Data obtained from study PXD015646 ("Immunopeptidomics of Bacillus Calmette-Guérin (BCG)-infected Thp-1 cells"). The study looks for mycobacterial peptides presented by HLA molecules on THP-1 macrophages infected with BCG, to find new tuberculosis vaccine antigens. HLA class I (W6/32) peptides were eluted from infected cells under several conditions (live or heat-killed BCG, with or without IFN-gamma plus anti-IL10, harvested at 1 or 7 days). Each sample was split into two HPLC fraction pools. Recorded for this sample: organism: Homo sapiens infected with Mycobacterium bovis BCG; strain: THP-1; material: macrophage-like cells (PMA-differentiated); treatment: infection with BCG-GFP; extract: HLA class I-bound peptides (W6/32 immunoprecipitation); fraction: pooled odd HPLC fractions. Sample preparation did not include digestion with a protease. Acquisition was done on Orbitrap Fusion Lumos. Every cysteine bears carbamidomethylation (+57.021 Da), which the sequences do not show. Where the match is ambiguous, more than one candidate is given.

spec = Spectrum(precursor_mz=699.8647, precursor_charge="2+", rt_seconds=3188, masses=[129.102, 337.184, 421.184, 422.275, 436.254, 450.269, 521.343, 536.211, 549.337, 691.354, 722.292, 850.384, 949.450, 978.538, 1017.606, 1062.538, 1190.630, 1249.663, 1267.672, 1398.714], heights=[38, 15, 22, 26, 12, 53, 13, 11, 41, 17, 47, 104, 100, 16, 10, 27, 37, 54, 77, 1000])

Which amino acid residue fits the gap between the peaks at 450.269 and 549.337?
It works out to 99.068, which fits valine (V) (residue mass 99.068).

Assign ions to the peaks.
421.184 [y(3)]; 536.211 [y(4)]; 722.292 [y(5)]; 850.384 [y(6)]; 949.450 [y(7)]; 1062.538 [y(8)]; 1190.630 [y(9)]; 337.184 [b(3)]; 450.269 [b(4)]; 549.337 [b(5)]; 978.538 [b(8)]; 1249.663 [b(10)]; 422.275 [a(4)]; 521.343 [a(5)]; 691.354 [prec-NH3++]; 1398.714 [prec]

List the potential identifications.
[Gln->pyro-Glu]-QPKIVKWDRDM
Assignment confidence: 0.99

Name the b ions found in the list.
b3, b4, b5, b8 and b10.

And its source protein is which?
Beta-2-microglobulin (B2M, P61769, Homo sapiens), residues 109 to 119.

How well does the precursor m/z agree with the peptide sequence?
That is an error of +1.6 ppm, since the calculated m/z is 699.8636.